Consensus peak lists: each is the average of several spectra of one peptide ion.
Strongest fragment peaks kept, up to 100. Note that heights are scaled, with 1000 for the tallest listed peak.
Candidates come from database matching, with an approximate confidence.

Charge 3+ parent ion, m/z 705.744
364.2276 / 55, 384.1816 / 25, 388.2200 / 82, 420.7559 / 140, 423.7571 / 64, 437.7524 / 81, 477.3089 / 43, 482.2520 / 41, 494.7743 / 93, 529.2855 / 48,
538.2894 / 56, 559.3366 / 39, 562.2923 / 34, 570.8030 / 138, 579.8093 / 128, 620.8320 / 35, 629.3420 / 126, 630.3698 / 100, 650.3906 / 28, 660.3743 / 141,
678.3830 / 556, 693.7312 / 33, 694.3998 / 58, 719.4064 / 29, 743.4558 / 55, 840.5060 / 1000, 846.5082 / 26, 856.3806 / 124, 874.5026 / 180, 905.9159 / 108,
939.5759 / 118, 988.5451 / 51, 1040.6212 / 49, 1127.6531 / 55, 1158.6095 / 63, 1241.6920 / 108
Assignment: IHIISNPVNSTVPIAAEVLK [almost certain]
Chemical formula: C96H163N25O28
Cleavages seen: 12 of 19
Peak labels: b3 (364.2276), b7^2 (388.2200), y8^2 (420.7559), b8^2 (437.7524), b4 (477.3089), PIAAE internal (482.2520), b9^2 (494.7743), b10-H2O^2 (529.2855), b10^2 (538.2894), y5 (559.3366), b11-H2O^2 (579.8093), b12-H2O^2 (629.3420), y6 (630.3698), a6 (650.3906), b6-H2O (660.3743), b6 (678.3830), y14^2 (719.4064), y7 (743.4558), y8 (840.5060), a8 (846.5082), b8 (874.5026), y9 (939.5759), b9 (988.5451), y10 (1040.6212), y11 (1127.6531), b11-H2O (1158.6095), y12 (1241.6920)

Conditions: Sample: Zea mays. Fragmentation type: CID.